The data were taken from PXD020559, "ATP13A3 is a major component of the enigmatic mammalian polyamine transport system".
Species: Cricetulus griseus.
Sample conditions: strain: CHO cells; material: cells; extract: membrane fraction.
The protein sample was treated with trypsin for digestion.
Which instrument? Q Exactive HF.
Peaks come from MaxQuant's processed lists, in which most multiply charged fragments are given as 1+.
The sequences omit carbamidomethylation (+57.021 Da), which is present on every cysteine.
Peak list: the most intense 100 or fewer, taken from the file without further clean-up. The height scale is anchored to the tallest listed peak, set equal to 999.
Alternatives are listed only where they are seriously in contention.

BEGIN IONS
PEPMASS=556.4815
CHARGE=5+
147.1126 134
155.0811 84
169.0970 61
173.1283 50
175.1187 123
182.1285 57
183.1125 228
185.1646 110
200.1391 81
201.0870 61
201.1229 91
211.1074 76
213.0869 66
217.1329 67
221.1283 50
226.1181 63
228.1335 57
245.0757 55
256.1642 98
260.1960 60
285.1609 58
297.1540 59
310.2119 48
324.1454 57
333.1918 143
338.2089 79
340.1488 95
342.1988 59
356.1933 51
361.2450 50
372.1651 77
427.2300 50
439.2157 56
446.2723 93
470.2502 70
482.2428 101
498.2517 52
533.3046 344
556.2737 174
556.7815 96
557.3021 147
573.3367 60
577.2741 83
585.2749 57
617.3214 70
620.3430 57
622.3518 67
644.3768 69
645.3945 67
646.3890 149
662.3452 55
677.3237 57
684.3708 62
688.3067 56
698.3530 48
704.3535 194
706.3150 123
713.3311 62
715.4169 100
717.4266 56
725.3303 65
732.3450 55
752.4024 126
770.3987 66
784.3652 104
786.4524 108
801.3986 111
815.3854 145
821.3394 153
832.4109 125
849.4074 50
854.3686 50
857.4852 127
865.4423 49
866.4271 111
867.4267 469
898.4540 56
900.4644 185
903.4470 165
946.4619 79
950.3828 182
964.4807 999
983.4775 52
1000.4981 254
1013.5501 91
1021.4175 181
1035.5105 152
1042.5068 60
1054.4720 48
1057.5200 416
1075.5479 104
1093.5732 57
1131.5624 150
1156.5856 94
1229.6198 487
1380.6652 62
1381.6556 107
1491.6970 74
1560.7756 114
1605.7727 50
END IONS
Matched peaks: 147.1126 -> y1; 333.1918 -> y2; 470.2502 -> y3; 617.3214 -> y4; 704.3535 -> y5; 832.4109 -> y6; 903.4470 -> y7; 1000.4981 -> y8; 1057.5200 -> y9; 1156.5856 -> y10; 228.1335 -> b2; 1093.5732 -> b10; 1381.6556 -> b12; 815.3854 -> y6-NH3; 983.4775 -> y8-NH3; 211.1074 -> b2-NH3; 340.1488 -> b3-NH3; 439.2157 -> b4-NH3; 1075.5479 -> b10-H2O; 1491.6970 -> b13-H2O; 1605.7727 -> b14-NH3; 200.1391 -> a2; 226.1181 -> internal GPA; 297.1540 -> internal PAQ; 372.1651 -> internal SFH
Call: QVEVTVHKGDQCQLVGPAQSFHWK - 99%
Mass error: +0.1 ppm
Share of listed intensity explained: 25%
Cleavages seen: 13 of 23
Source protein: Plectin (LOC113834516, A0A8C2MMF7)
Taxon: Cricetulus griseus
Neutral mass: 2777.371 Da
Order taken from the database: Q1-V2, E3-D10, Q11-C12, Q13-L14